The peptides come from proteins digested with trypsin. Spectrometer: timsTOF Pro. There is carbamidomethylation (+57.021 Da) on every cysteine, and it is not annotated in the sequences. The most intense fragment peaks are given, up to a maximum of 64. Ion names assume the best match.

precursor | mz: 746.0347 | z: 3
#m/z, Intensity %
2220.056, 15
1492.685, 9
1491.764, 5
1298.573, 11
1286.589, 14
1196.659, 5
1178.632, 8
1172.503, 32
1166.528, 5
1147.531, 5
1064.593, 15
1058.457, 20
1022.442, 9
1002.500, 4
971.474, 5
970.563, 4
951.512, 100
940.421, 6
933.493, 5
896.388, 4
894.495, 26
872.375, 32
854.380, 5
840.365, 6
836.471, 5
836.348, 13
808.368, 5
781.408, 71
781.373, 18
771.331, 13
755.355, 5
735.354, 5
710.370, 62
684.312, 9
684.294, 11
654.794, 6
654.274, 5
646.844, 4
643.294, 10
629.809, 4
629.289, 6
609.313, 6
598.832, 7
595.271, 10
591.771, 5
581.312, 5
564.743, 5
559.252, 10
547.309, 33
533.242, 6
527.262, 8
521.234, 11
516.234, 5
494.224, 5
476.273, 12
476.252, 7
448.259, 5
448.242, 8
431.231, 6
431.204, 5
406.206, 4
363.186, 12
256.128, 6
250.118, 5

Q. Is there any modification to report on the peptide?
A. Negative.

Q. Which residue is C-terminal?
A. Lysine (K).

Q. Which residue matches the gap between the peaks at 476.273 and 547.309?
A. The gap is 71.036, which matches alanine (A), residue mass 71.037.

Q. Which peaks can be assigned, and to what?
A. y3 (363.186); y4 (476.273); y5 (547.309); y6 (710.370); y7 (781.408); y8 (894.495); y9 (951.512); y9 2+ (476.252); y10 (1064.593); y11 (1178.632); b3 (406.206); b4 (521.234); b5 (684.294); b6 (771.331); b7 (872.375); b8 (1058.457); b9 (1172.503); b10 2+ (643.294); y9-H2O (933.493); y11-NH3 2+ (581.312); y17-NH3 2+ (971.474); b13-NH3 2+ (755.355); a2 (250.118); int KDYS (494.224)

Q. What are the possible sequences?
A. NYKDYSTWNLGLAYALTDK
Estimated confidence: confident, 99%
Other contenders: nothing close